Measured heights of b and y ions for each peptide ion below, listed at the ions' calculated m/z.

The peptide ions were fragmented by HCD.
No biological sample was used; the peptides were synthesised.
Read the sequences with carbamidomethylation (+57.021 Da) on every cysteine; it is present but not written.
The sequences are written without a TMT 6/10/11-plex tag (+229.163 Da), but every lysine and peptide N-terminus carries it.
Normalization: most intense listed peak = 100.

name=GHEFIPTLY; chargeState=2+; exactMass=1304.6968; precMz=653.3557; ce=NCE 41
mass/charge,INTENSITY,Annotation
182.081,7,y1
287.192,6,b1
295.165,9,y2
350.684,27,b4++
407.226,2,b5++
424.251,33,b2
493.266,3,y4
553.293,100,b3
700.362,88,b4
813.446,21,b5
$$$$

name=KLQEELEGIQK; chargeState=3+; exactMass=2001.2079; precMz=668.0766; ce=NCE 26
mass/charge,INTENSITY,Annotation
252.671,4,y2++
294.218,3,b1++
309.213,3,y3++
350.760,5,b2++
376.276,26,y1
402.245,2,y5++
414.789,12,b3++
479.310,21,b4++
504.334,50,y2
543.832,49,b5++
587.428,3,b1
600.374,53,b6++
617.418,8,y3
664.895,100,b7++
674.440,48,y4
693.406,55,b8++
700.512,3,b2
749.948,50,b9++
803.482,27,y5
813.977,24,b10++
828.571,3,b3
916.567,13,y6
1045.609,9,y7
1086.656,6,b5
1174.652,4,y8
1199.740,5,b6
1328.783,3,b7
1385.804,3,b8
$$$$

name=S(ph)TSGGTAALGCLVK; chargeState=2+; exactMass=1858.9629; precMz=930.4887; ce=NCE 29
mass/charge,INTENSITY,Annotation
376.276,100,y1
397.169,21,b1
475.344,28,y2
588.428,12,y3
642.270,5,b4
699.291,6,b5
748.459,11,y4
805.480,42,y5
918.564,15,y6
942.413,13,b8
989.602,15,y7
1055.497,10,b9
1060.639,12,y8
1161.686,6,y9
1218.708,7,y10
1275.729,14,y11
1362.761,9,y12
1385.633,4,b12
1463.809,15,y13
$$$$

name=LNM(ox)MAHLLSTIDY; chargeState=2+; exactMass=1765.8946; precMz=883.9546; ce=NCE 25
mass/charge,INTENSITY,Annotation
297.108,3,y2
410.192,6,y3
472.238,31,b6++
528.780,41,b7++
585.322,66,b8++
598.272,3,y5
628.838,34,b9++
679.362,19,b10++
711.356,6,y6
735.373,3,b4
735.904,12,b11++
793.418,100,b12++
806.410,12,b5
824.440,3,y7
943.469,12,b6
1056.553,12,b7
1169.637,6,b8
$$$$

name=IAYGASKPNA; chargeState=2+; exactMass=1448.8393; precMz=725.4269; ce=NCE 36
mass/charge,INTENSITY,Annotation
301.151,20,y3
343.254,98,b1
414.291,84,b2
575.355,100,b7++
577.355,37,b3
634.376,23,b4
658.409,24,y4
680.903,38,b9++
705.413,31,b5
745.441,24,y5
792.445,22,b6
816.478,13,y6
873.499,40,y7
1036.562,38,y8
1107.600,46,y9
$$$$

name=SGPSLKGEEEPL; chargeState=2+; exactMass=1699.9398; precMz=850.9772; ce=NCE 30
mass/charge,INTENSITY,Annotation
229.155,12,y2
317.202,6,b1
374.224,4,b2
514.829,7,b6++
543.340,2,b7++
558.308,2,b4
607.861,14,b8++
671.393,3,b5
672.382,23,b9++
736.904,100,b10++
785.430,9,b11++
1028.651,1,b6
1030.562,3,y7
1143.646,1,y8
1327.731,2,y10
1384.752,3,y11
1472.800,6,b10
$$$$

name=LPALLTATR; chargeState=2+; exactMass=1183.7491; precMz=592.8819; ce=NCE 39
mass/charge,INTENSITY,Annotation
175.119,16,y1
276.167,2,y2
343.254,52,b1
347.204,2,y3
421.758,1,y8++
440.307,1,b2
448.251,3,y4
511.344,7,b3
561.336,4,y5
624.428,18,b4
674.420,4,y6
737.512,9,b5
745.457,5,y7
838.560,5,b6
842.509,100,y8
909.597,3,b7
1010.645,3,b8
$$$$

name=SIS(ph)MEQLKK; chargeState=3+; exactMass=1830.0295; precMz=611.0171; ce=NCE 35
mass/charge,INTENSITY,Annotation
317.202,44,b1
367.270,16,y2++
376.276,73,y1
423.812,18,y3++
430.286,33,b2
487.842,100,y4++
552.363,20,y5++
617.883,96,y6++
728.388,10,b8++
733.534,15,y2
$$$$